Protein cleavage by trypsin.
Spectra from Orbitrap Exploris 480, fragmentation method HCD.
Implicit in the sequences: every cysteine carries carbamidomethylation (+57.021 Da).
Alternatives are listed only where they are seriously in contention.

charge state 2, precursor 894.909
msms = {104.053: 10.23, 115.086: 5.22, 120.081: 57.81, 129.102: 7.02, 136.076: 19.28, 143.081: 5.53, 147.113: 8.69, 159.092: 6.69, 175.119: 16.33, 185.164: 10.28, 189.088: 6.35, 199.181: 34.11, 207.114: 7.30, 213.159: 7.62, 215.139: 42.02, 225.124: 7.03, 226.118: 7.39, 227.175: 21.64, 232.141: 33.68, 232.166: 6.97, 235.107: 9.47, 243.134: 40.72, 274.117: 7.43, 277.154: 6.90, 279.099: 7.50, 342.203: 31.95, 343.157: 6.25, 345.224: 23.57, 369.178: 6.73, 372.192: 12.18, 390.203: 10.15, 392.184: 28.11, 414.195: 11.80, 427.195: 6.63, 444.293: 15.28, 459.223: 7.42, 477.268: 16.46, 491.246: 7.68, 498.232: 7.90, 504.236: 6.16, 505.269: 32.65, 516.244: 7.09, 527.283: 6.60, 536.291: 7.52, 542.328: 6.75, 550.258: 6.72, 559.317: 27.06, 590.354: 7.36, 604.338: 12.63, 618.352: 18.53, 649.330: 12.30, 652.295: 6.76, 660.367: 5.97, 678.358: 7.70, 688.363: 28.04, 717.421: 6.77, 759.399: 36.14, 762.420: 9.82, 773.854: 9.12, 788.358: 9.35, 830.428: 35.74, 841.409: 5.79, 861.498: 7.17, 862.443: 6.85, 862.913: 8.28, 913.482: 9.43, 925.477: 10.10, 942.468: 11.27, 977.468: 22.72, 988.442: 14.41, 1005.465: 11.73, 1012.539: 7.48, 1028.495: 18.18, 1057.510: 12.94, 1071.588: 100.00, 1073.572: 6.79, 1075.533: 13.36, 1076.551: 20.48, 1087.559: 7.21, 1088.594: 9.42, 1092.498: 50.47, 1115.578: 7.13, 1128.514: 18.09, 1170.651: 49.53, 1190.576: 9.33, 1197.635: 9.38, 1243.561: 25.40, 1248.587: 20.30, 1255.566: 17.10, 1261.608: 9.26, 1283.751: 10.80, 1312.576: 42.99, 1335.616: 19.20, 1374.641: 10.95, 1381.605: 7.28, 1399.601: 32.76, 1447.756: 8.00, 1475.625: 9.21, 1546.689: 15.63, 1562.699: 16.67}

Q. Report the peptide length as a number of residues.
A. It has 16 residues.

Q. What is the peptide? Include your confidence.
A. ELFSGYDM[Oxidation]AAEDVLGR
Match confidence: 99%

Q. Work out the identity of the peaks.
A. 104.053 is immonium M; 120.081 is immonium F; 136.076 is immonium Y; 175.119 is y1; 215.139 is a2; 225.124 is b2-H2O; 232.141 is y2; 243.134 is b2; 345.224 is y3; 372.192 is b3-H2O; 390.203 is b3; 444.293 is y4; 459.223 is b4-H2O; 516.244 is b5-H2O; 559.317 is y5; 688.363 is y6; 759.399 is y7; 773.854 is y14 2+; 830.428 is y8; 862.913 is precursor-CH4SO 2+; 977.468 is y9; 1028.495 is y10-CH4SO; 1092.498 is y10; 1248.587 is y12-CH4SO; 1255.566 is y11; 1312.576 is y12; 1335.616 is y13-CH4SO; 1381.605 is y13-H2O; 1399.601 is y13; 1546.689 is y14
Probably co-isolated: LLDYIVPDTVHVLYK [z=2] - 147.113 is y1; 227.175 is b2; 342.203 is b3; 505.269 is b4; 618.352 is b5; 717.421 is b6; 1071.588 is y9; 1170.651 is y10